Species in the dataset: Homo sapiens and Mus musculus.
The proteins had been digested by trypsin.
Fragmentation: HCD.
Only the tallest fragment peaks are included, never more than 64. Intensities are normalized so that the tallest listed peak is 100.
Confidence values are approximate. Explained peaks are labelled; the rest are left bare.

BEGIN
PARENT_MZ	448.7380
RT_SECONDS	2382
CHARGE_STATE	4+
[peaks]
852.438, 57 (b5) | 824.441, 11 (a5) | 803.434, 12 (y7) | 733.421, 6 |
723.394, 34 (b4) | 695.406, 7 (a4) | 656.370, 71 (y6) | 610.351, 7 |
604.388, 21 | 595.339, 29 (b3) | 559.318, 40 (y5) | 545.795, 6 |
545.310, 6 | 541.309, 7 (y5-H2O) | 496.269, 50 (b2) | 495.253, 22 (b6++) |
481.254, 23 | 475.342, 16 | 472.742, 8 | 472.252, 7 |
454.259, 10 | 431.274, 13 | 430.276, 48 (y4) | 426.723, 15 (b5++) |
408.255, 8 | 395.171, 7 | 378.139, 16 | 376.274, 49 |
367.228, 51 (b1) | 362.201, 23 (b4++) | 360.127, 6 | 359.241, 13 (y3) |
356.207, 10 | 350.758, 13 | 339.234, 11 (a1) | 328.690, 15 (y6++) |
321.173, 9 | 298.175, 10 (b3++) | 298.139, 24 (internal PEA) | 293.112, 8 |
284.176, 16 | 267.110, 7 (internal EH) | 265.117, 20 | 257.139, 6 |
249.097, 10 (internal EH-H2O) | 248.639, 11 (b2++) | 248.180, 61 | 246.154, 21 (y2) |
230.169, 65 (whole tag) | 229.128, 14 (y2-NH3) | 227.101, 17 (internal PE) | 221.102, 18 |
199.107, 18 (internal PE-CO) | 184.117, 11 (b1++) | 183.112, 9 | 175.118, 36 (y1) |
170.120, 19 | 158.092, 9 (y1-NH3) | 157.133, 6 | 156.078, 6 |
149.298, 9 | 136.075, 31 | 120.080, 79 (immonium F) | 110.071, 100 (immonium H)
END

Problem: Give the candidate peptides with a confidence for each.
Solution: (tmt)-HEVQEHFPEALAR
Certainty: 99%
Competing matches: none close

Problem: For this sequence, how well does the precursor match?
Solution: Against the calculated m/z of 448.7389, the error is -2.1 ppm.

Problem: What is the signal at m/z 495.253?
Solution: m/z 495.253 = b6++; the first 6 residues (HEVQEH), charge 2+.